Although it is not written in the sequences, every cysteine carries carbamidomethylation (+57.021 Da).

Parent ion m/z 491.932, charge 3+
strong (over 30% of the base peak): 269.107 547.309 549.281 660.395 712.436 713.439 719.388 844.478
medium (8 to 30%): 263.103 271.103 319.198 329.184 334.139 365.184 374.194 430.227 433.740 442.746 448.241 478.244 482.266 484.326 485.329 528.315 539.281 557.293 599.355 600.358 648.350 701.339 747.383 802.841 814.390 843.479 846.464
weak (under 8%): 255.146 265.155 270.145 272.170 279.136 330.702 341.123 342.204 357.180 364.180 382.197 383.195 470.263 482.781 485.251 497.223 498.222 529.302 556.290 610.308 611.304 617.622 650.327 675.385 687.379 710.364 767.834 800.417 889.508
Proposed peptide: LLDQSAGEIVETAK [99%]
Backbone bonds with an ion: 8 of 13; Protein: Small ribosomal subunit protein uS10 (rpsJ, Q1D775); Location: 17-30; Measured neutral mass: 1472.774 Da
What each peak is:
y3: 319.198
y4: 448.241
y5: 547.309
y6: 660.395
y6^2+: 330.702
y8: 846.464
b3: 342.204
b4: 470.263
b5: 557.293
b8: 814.390
y4-H2O: 430.227
y5-H2O: 529.302
y5-H2O^2+: 265.155
b5-H2O: 539.281
b6-NH3: 611.304
internal LDQ: 357.180
Likely also present: DFAVAMATR/2 at m/z 491.25, with b2 263.103, b3 334.139, y4 478.244, y5 549.281, y6 648.350, y7 719.388

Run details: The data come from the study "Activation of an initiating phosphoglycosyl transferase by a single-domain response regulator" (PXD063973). Organism(s): Myxococcus xanthus DK 1622. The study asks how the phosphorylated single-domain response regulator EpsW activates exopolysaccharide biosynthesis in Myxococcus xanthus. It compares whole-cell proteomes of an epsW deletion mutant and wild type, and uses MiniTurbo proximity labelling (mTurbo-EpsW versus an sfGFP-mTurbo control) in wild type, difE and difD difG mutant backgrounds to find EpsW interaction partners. The protease used was trypsin. Acquisition: HCD on Orbitrap Exploris 480.